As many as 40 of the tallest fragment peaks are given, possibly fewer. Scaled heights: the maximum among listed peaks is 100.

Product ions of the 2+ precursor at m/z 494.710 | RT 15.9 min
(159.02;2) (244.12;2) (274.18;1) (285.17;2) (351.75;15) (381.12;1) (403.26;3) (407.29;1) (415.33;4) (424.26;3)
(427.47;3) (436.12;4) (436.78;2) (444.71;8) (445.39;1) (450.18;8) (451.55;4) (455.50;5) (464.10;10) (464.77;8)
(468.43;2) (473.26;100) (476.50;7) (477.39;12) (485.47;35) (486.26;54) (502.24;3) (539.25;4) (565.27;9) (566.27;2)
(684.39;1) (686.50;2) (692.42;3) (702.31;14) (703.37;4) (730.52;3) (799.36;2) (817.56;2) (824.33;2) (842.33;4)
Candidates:
1. [+43.0058]-GWHDSSEK	80%
2. something unlisted	20%
Explained peaks: 450.18: y(4) | 565.27: y(5) +D | 702.31: y(6) +H | 351.75: y(6)++ | 444.71: y(7)++ +W | 424.26: b(3) +[+43.0058]-GWH | 539.25: b(4) +D | 842.33: b(7) +SSE | 824.33: b(7)-H2O | 485.47: precursor-H2O++ | 566.27: y(5) iso1 | 703.37: y(6) iso1

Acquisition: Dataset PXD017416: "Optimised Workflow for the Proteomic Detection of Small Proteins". Organism: Bacillus subtilis subsp. subtilis str. 168. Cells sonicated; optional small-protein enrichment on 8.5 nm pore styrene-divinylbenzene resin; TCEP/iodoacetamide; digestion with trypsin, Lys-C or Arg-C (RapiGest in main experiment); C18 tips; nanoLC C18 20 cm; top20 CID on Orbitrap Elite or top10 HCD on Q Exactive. Conditions of this sample: strain: 168 trp+; material: cells; extract: Lys-C digest; method: LTQ Orbitrap Elite, CID. Protein cleavage by trypsin. Fragmentation technique: CID. Fragment m/z values are accurate only to about 0.5.